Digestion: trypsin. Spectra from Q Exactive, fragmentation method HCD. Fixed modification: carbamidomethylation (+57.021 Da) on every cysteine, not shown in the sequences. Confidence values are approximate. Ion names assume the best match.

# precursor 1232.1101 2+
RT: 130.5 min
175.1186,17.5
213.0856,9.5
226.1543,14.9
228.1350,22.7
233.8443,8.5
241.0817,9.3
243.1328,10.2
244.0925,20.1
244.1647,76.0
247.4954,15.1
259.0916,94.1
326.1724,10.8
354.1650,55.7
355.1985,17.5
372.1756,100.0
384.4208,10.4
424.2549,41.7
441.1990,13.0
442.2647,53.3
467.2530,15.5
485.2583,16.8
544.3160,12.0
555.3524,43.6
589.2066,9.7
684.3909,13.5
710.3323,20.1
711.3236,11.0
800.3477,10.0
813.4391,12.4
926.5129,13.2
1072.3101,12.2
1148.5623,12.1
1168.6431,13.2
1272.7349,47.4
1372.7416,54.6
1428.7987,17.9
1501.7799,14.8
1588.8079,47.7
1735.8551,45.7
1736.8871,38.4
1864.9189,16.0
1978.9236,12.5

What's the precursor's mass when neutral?
Result 2462.206 Da; calc: (m/z − 1.00728) × 2.

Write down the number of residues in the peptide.
Residues: 21.

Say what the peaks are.
244.1647	y2 +PK
442.2647	y4 +PT
555.3524	y5 +L
684.3909	y6 +E
813.4391	y7 +E
926.5129	y8 +L
1168.6431	y10 +EL
1372.7416	y12 +GF
1501.7799	y13 +E
1588.8079	y14 +S
1864.9189	y16 +EF
259.0916	b2 +EE
372.1756	b3 +L
485.2583	b4 +L
226.1543	y2-H2O
424.2549	y4-H2O
241.0817	b2-H2O
354.1650	b3-H2O
467.2530	b4-H2O
710.3323	b6-H2O
711.3236	b6-NH3
228.1350	LN internal
243.1328	EL internal
244.0925	NE internal

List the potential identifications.
EELLNEFSEGFELLEELPTPK
Conf.: 0.99
Next best: -

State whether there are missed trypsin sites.
Count: 0.

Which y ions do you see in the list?
y2, y4, y5, y6, y7, y8, y10, y12, y13, y14 and y16.

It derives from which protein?
EEF1A lysine methyltransferase 2 (EEF1AKMT2, Q5JPI9), residues 197 to 217.

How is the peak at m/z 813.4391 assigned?
Peak m/z 813.4391 -> y7: the last 7 residues (EELPTPK), charge 1+.